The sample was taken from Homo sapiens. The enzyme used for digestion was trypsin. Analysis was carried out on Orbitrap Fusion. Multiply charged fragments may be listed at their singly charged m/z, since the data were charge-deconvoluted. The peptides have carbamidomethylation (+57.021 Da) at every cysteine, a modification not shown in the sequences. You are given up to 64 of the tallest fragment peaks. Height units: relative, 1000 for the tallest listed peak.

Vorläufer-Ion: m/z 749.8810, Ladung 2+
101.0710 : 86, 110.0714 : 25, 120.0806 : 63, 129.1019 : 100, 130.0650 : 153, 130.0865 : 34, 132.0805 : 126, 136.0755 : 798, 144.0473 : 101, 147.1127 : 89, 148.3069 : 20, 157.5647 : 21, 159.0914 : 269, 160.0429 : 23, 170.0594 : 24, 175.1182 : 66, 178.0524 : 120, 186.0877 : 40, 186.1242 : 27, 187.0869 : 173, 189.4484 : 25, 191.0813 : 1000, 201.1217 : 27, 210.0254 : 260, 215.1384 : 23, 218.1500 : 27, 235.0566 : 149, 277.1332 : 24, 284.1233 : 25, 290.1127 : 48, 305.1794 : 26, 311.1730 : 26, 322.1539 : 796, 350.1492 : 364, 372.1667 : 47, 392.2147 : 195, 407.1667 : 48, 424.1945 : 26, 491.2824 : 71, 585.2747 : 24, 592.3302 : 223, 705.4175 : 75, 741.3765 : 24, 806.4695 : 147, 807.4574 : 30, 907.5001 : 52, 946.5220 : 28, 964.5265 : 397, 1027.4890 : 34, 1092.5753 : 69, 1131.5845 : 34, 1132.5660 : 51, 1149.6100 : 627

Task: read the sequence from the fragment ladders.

The precursor's neutral mass is 1497.747 Da, given m/z 749.8810 and charge 2+.

In the y series, reading runs from the C-terminus and begins at water plus a proton (19.018):
y1 147.1127: +128.0949 = K
y2 218.1500: +71.0373 = A
y3 305.1794: +87.0294 = S
y4 392.2147: +87.0353 = S
y5 491.2824: +99.0677 = V
y6 592.3302: +101.0478 = T
y7 705.4175: +113.0873 = L/I
y8 806.4695: +101.0520 = T
y9 907.5001: +101.0306 = T
y10 964.5265: +57.0264 = G
y11 1092.5753: +128.0488 = Q
y12 1149.6100: +57.0347 = G
The whole peptide (MH+) lies 349.14 above the last y ion, matching a gap that may be W + Y (this step gives no order)

b ions: N-terminus first, starting mass one proton (1.007):
b2 350.1492: +349.1419 = a gap that may be W + Y (this step gives no order)
b3 407.1667: +57.0175 = G

These singly charged ions give only part of the sequence: [349.1419 Da]GQGTTLTVSSAK. L stands for leucine or isoleucine, which have the same mass.

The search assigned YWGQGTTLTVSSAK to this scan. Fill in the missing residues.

349.1419 = YW (calculated 349.143)
Whole peptide: calculated 1497.746 Da, measured 1497.747.

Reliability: almost certain, 99%
Labelled peaks: 147.1127: y1; 218.1500: y2; 305.1794: y3; 392.2147: y4; 491.2824: y5; 592.3302: y6; 705.4175: y7; 806.4695: y8; 907.5001: y9; 964.5265: y10; 1092.5753: y11; 1149.6100: y12; 350.1492: b2; 407.1667: b3; 129.1019: y1-H2O; 130.0865: y1-NH3; 201.1217: y2-NH3; 946.5220: y10-H2O; 1131.5845: y12-H2O; 1132.5660: y12-NH3; 322.1539: a2; 741.3765: p-NH3(2+); 186.0877: internal GQ; 215.1384: internal TL; 372.1667: internal WGQ; 101.0710: imm(Q); 136.0755: imm(Y); 159.0914: imm(W)